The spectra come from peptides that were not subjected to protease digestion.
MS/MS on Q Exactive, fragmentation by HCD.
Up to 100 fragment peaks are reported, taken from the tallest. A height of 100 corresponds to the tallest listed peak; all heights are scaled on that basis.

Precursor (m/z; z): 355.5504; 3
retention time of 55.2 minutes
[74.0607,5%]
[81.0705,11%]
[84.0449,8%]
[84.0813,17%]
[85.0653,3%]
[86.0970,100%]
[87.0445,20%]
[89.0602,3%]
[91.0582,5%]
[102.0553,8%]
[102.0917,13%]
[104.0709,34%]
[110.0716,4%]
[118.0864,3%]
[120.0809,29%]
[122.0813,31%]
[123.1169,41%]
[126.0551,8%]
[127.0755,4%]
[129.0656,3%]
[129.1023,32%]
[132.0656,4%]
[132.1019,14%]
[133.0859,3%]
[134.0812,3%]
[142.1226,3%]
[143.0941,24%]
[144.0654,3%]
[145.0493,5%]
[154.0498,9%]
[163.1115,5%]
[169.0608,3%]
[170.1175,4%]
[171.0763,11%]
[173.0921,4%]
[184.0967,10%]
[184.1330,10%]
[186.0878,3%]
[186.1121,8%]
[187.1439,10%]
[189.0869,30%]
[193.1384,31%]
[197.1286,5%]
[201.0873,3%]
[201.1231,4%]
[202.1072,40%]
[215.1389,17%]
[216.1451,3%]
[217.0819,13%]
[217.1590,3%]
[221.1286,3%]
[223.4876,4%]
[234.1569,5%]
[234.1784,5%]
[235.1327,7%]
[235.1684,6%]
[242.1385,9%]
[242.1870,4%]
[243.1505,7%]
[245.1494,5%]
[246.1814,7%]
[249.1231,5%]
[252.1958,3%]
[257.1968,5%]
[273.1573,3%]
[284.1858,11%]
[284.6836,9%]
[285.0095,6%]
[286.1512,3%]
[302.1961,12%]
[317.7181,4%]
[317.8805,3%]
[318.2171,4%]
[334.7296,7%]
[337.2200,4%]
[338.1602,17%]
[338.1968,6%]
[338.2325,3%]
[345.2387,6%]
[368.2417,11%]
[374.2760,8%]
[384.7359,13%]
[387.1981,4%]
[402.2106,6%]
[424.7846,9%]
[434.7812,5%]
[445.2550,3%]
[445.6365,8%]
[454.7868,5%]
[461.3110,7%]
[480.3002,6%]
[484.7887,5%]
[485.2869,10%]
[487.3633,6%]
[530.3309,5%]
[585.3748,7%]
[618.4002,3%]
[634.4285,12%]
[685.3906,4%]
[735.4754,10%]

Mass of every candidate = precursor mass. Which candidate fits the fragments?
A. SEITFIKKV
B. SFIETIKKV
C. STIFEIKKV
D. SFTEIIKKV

The answer is SEITFIKKV, option A. Ion matches (b and y): 10 for A, 4 for B, 5 for C and 4 for D.

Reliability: 99%
Fragment ions: 118.0864 y1 | 246.1814 y2 | 374.2760 y3 | 487.3633 y4 | 634.4285 y5 | 317.7181 y5++ | 735.4754 y6 | 368.2417 y6++ | 424.7846 y7++ | 217.0819 b2 | 480.3002 y8-H2O++ | 189.0869 a2 | 74.0607 immonium T | 84.0449 immonium E-H2O | 84.0813 immonium K-NH3 | 86.0970 immonium L/I | 102.0553 immonium E | 120.0809 immonium F